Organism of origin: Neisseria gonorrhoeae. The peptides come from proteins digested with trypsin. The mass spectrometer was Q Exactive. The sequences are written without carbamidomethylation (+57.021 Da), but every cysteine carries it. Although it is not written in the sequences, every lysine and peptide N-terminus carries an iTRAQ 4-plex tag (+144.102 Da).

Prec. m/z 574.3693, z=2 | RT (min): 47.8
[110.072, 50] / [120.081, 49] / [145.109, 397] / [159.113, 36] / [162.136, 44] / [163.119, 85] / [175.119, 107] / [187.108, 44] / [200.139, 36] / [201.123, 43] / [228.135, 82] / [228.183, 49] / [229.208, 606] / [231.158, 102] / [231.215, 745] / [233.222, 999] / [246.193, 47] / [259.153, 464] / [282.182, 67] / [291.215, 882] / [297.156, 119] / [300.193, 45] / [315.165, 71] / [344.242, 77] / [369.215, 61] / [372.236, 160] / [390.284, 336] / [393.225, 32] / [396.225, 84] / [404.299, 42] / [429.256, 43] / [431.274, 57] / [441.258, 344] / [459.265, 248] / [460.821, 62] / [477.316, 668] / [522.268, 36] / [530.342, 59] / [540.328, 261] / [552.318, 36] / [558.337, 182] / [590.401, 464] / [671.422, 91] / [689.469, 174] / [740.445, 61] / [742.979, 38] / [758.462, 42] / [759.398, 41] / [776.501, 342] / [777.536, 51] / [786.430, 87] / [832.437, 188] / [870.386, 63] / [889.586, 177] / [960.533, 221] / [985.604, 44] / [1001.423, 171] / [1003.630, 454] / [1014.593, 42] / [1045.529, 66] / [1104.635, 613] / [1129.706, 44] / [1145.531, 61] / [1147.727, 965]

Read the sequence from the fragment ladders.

Precursor neutral mass is 1146.724 Da (m/z 574.3693, charge state 2+).

y series | from C-terminus | start H2O + H+ (19.018):
y1 291.215: +272.197 = K(+144.10)
y2 390.284: +99.069 = V
y3 477.316: +87.032 = S
y4 590.401: +113.085 = L/I
y5 689.469: +99.068 = V
y6 776.501: +87.032 = S
y7 889.586: +113.085 = L/I
MH+ exceeds the last y ion by 258.15, corresponding to N with the terminal +144.10

Start at 1.007 (a proton) and follow the b series from the N-terminus:
b1 259.153: +258.146 = N with the terminal +144.10
b2 372.236: +113.083 = L/I
b3 459.265: +87.029 = S
b4 558.337: +99.072 = V
b5 671.422: +113.085 = L/I
From the last b ion up to MH+ less water: 458.30 = an unassigned stretch

The spectrum is assigned to NLSVISVK, calculated mass 1146.722 Da. The masses do not tell L from I, so that choice is not read from the ladders.

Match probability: 0.99
Interpreted peaks:
* 145.109 = whole tag
* 159.113 = internal SV-CO
* 187.108 = internal SV
* 201.123 = internal LS
* 231.158 = a1
* 259.153 = b1
* 282.182 = internal LSV-H2O
* 291.215 = y1
* 300.193 = internal LSV
* 344.242 = a2
* 372.236 = b2
* 390.284 = y2
* 431.274 = a3
* 441.258 = b3-H2O
* 459.265 = b3
* 477.316 = y3
* 530.342 = a4
* 540.328 = b4-H2O
* 558.337 = b4
* 590.401 = y4
* 671.422 = b5
* 689.469 = y5
* 740.445 = b6-H2O
* 776.501 = y6
* 889.586 = y7
* 1147.727 = precursor